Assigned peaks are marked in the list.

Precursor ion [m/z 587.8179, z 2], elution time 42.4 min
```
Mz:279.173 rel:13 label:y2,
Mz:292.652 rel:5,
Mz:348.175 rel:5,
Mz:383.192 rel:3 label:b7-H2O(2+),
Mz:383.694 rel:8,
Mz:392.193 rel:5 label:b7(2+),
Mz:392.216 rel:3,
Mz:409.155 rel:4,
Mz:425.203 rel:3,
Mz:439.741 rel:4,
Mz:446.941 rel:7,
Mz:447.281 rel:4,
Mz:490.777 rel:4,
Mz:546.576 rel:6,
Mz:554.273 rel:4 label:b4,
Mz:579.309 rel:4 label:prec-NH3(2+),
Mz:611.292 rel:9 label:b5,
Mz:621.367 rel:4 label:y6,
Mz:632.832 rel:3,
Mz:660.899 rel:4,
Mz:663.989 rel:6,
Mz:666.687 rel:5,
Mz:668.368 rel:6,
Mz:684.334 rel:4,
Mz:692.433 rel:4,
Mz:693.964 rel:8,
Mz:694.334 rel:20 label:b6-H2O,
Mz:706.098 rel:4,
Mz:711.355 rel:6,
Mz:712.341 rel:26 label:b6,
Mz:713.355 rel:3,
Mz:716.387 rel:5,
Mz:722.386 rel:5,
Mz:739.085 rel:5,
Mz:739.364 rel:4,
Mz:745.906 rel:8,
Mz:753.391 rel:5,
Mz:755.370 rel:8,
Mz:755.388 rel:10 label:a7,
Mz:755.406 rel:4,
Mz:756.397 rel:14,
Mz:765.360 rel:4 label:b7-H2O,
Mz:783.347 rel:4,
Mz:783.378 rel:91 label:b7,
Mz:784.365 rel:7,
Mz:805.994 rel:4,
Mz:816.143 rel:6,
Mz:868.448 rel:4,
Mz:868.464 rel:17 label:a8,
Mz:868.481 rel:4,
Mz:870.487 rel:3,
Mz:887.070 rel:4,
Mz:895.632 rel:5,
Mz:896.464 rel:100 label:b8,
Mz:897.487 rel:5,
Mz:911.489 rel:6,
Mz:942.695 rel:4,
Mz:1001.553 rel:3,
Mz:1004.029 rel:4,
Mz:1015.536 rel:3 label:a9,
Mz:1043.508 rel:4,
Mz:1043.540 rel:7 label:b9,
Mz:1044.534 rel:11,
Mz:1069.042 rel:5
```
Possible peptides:
* RSFYGTALFL (0.99)
Modifications: none | Mass error: +2.6 ppm | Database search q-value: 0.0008 | From protein: Fatty acid synthase (Fasn, P19096) | Measured neutral mass: 1173.621 Da

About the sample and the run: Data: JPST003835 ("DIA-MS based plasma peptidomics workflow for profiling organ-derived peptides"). organism=Mus musculus. Recorded for this sample: material: liver; extract: endogenous peptide extract. Data were acquired on peptides that had not been treated with a protease. Note that the instrument was timsTOF HT.